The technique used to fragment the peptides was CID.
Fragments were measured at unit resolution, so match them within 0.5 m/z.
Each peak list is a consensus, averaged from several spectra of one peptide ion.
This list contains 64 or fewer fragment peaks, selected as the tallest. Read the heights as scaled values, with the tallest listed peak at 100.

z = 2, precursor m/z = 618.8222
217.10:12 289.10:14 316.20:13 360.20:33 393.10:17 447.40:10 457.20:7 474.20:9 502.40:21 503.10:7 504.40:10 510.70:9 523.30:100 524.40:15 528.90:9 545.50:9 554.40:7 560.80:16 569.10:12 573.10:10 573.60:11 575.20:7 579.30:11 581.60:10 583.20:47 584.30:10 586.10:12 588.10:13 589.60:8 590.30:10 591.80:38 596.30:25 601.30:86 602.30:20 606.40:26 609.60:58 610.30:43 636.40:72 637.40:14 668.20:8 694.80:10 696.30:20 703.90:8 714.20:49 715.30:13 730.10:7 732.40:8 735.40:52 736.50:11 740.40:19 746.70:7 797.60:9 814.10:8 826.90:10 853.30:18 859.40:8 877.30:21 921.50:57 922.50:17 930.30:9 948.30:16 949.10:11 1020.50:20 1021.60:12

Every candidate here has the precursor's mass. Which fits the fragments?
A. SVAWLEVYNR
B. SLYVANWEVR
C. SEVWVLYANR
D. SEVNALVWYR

It's C: SEVWVLYANR. b and y ions matched to peaks: 3 for A, 2 for B, 16 for C and 8 for D.

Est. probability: 99%
Annotated peaks: 217.10 b_2+; 289.10 y_2+; 316.20 b_3+; 360.20 y_3+; 474.20 a_4+; 502.40 b_4+; 523.30 y_4+; 524.40 y_4+ iso1; 575.20 y_9++; 583.20 b_5-H2O+; 584.30 b_5-H2O+ iso1; 601.30 b_5+; 602.30 b_5+ iso1; 609.60 prec-H2O++; 636.40 y_5+; 637.40 y_5+ iso1; 696.30 b_6-H2O+; 714.20 b_6+; 715.30 b_6+ iso1; 735.40 y_6+; 736.50 y_6+ iso1; 859.40 b_7-H2O+; 877.30 b_7+; 921.50 y_7+; 922.50 y_7+ iso1; 948.30 b_8+; 1020.50 y_8+; 1021.60 y_8+ iso1